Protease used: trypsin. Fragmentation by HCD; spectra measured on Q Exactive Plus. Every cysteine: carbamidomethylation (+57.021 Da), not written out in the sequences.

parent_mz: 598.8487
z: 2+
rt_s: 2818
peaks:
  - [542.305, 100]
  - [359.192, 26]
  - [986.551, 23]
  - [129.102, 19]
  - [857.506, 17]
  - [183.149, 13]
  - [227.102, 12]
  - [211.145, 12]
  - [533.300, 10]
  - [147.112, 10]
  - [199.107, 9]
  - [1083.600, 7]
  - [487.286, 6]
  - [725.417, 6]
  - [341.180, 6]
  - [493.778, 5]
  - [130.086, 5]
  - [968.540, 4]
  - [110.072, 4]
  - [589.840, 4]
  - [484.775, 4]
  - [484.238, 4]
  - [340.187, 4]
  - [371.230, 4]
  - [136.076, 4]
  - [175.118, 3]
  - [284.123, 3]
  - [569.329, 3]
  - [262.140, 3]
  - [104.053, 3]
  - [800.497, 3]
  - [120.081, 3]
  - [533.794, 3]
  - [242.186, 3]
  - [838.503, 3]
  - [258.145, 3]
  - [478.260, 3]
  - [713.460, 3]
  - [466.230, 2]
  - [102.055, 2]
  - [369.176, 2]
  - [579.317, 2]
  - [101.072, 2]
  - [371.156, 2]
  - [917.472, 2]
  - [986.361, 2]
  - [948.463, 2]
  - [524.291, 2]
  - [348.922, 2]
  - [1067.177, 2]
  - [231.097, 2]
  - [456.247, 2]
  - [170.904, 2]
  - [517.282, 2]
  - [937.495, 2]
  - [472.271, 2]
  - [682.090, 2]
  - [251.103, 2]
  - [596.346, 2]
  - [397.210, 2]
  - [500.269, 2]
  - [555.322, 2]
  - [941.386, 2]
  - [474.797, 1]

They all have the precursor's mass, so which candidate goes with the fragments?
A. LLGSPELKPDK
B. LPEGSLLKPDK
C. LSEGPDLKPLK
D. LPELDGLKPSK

Choose B, LPEGSLLKPDK.

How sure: confident, 99%
Peak labels: 147.112: y_1, 262.140: y_2, 359.192: y_3, 487.286: y_4, 713.460: y_6, 800.497: y_7, 857.506: y_8, 986.551: y_9, 493.778: y_9++, 1083.600: y_10, 542.305: y_10++, 211.145: b_2, 340.187: b_3, 397.210: b_4, 484.238: b_5, 838.503: b_8, 129.102: y_1-H2O, 130.086: y_1-NH3, 341.180: y_3-H2O, 968.540: y_9-H2O, 484.775: y_9-H2O++, 533.300: y_10-H2O++, 533.794: y_10-NH3++, 466.230: b_5-H2O, 579.317: b_6-H2O, 517.282: b_10-NH3++, 183.149: a_2, 456.247: a_5, 589.840: prec-H2O++, 199.107: internal-PE-CO, 227.102: internal-PE, 242.186: internal-LK, 258.145: internal-GSL, 284.123: internal-PEG, 371.156: internal-PEGS, 371.230: internal-GSLL, 102.055: immonium E